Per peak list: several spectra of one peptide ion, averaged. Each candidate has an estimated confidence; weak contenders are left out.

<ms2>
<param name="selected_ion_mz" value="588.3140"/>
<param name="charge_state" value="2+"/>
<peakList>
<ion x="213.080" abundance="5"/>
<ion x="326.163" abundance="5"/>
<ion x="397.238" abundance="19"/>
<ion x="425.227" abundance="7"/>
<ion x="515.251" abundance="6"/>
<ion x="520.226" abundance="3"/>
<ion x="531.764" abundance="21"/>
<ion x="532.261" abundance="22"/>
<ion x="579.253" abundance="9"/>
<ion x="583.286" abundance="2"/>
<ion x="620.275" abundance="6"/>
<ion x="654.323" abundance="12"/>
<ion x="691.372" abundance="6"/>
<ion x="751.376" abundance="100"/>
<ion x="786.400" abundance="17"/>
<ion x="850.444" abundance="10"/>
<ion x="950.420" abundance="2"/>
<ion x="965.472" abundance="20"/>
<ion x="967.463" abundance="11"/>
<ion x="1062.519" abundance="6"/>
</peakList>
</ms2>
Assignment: LPDVPANFFR (99%)
Calculated mass: 1174.6135 Da
Intensity explained: 79%
What each peak is: {"y4": 583.286, "y5": 654.323, "y6": 751.376, "y7": 850.444, "y8": 965.472, "y9": 1062.519, "y9²⁺": 531.764, "b3": 326.163, "b4": 425.227, "a4": 397.238, "internal PD": 213.080, "y9²⁺+i": 532.261}

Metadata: Organism of origin: Zea mays. The spectra were recorded with CID fragmentation.